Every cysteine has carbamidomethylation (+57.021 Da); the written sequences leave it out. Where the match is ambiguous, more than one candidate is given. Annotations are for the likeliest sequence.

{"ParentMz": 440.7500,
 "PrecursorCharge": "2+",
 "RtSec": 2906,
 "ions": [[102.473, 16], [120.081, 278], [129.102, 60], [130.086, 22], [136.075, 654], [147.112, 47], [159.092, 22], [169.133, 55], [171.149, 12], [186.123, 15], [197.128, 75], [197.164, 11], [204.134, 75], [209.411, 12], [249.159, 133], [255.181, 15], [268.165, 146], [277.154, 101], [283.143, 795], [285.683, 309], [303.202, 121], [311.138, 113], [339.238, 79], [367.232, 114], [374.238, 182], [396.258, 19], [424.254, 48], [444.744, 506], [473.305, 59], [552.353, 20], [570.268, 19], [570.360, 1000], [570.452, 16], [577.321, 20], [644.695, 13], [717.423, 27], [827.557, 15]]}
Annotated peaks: 147.112 y1 +K; 204.134 y2 +G; 303.202 y3 +V; 374.238 y4 +A; 473.305 y5 +V; 570.360 y6 +P; 285.683 y6^2; 717.423 y7 +F; 311.138 b2 +YF; 129.102 y1-H2O; 130.086 y1-NH3; 186.123 y2-H2O; 283.143 a2; 169.133 internal-PV-CO; 197.128 internal-PV; 268.165 internal-PVA; 367.232 internal-PVAV; 424.254 internal-PVAVG; 120.081 imm(F); 136.075 imm(Y)
Call: YFPVAVGK
Reliability: 0.99
Mods: none | Elemental formula: C44H65N9O10 | Intensity explained: 80% | Measured neutral mass: 879.485 Da | Order taken from the database: none

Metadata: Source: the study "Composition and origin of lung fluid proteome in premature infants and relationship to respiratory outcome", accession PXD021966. The sample was sourced from Homo sapiens. Experimental condition: material: tracheal aspirate; clinical group: intubated premature infant with lung injury. Digestion protease: trypsin. Precursors were fragmented using HCD; instrument: Q Exactive.